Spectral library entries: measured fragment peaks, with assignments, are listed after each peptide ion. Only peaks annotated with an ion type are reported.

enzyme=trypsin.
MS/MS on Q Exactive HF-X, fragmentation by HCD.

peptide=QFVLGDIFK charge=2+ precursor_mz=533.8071
[
[101.072,8%] "a1"
[120.083,37%] "imm. F"
[129.104,22%] "y1-H2O"
[130.088,19%] "y1-NH3"
[147.115,33%] "y1"
[185.167,11%] "int VL-CO"
[213.163,5%] "int VL"
[233.167,2%] "int IF-CO"
[248.142,35%] "a2"
[258.127,27%] "b2-H2O"
[259.110,7%] "b2-NH3"
[261.162,5%] "int IF"
[276.137,19%] "b2"
[276.174,6%] "y2-H2O"
[286.143,19%] "int LGD"
[294.185,51%] "y2"
[346.708,3%] "y6++"
[357.197,13%] "b3-H2O"
[358.180,21%] "b3-NH3"
[375.206,10%] "b3"
[385.212,8%] "int VLGD"
[396.241,2%] "y7++"
[407.271,23%] "y3"
[433.212,5%] "int GDIF"
[470.286,6%] "b4-H2O"
[471.267,4%] "b4-NH3"
[522.296,6%] "y4"
[524.802,100%] "parent-H2O++"
[527.299,3%] "b5-H2O"
[579.321,97%] "y5"
[642.333,38%] "b6-H2O"
[692.407,94%] "y6"
[755.417,17%] "b7-H2O"
[791.477,58%] "y7"
[902.483,8%] "b8-H2O"
[938.539,8%] "y8"
]
Match confidence: 99%

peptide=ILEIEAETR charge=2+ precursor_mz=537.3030
[
[102.057,12%] "imm. E"
[175.122,15%] "y1"
[199.183,88%] "a2"
[227.178,50%] "b2"
[276.167,23%] "y2"
[356.221,18%] "b3"
[405.215,5%] "y3"
[476.251,24%] "y4"
[605.297,34%] "y5"
[701.351,7%] "y6-NH3"
[718.382,47%] "y6"
[829.412,11%] "y7-H2O"
[847.426,100%] "y7"
[960.513,23%] "y8"
]
Match confidence: 99%